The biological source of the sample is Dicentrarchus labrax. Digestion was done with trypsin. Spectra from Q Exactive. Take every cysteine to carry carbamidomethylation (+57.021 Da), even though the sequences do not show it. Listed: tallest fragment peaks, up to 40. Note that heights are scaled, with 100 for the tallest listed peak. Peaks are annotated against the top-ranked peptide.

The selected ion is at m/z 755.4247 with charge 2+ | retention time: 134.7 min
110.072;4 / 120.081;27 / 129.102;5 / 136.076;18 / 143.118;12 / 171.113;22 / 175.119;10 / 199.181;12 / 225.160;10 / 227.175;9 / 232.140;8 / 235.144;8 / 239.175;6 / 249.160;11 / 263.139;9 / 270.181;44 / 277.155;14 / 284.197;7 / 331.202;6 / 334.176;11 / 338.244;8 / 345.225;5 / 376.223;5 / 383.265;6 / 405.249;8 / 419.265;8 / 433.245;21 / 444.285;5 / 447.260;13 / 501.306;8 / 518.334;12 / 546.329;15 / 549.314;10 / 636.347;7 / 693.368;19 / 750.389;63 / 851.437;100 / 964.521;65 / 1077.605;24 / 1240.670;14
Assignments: 175.119 is y1 +R, 232.140 is y2 +G, 345.225 is y3 +L, 549.314 is y5 +GF, 636.347 is y6 +S, 693.368 is y7 +G, 750.389 is y8 +G, 851.437 is y9 +T, 964.521 is y10 +I, 1077.605 is y11 +L, 1240.670 is y12 +Y, 171.113 is b2 +GL, 270.181 is b3 +V, 433.245 is b4 +Y, 546.329 is b5 +L, 143.118 is a2, 405.249 is a4, 518.334 is a5, 199.181 is LI-CO internal, 227.175 is LI internal, 235.144 is VY-CO internal, 249.160 is YL-CO internal, 263.139 is VY internal, 277.155 is YL internal, 376.223 is LVY internal, 120.081 is imm. F, 136.076 is imm. Y
Suggested sequence: GLVYLITGGSGFLGR (0.99)
Formula: C70H112N18O19 | Calculated mass: 1508.8351 Da | Error: -0.2 ppm | Cleavages seen: 12 of 14 | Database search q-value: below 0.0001 | Neutral mass: 1508.835 Da | Order not fixed by the main ion series: G1-L2, G11-F12